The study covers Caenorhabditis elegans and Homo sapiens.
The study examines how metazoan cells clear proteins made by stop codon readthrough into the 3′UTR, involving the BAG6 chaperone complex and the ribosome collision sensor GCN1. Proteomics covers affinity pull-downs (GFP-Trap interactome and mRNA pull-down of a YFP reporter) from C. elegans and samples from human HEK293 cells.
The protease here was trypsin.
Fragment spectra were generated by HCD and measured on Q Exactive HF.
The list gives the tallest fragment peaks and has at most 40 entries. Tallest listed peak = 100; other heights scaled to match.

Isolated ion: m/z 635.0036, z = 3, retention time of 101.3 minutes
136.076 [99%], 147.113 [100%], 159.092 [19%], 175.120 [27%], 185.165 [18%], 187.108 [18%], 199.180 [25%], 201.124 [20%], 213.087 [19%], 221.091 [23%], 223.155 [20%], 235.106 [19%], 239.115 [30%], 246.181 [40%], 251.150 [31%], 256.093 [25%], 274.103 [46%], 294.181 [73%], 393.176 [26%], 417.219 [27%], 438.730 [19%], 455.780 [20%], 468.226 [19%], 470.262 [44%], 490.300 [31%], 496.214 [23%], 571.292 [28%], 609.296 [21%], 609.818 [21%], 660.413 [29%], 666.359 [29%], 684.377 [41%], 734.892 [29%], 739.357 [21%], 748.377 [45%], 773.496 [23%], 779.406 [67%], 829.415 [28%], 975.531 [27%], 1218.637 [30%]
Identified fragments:
- y1, 147.113
- Y immonium, 136.076
- y2, 246.181
- y11, 1218.637
- y13++, 734.892
- y12++, 666.359
- b15++, 829.415
- b4-H2O, 417.219
- b2, 221.091
- y11++, 609.818
Interpretation: YGLTHLSSGDLLRDEVK
Reliability: strong
Modifications: none
Formula: C83H135N23O28
Error: +2.2 ppm
Intensity explained: 33%
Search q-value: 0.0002
Protein: Adenylate kinase isoenzyme 1 (F38B2.4, Q20140)
Position in protein: 44-60
Species: Caenorhabditis elegans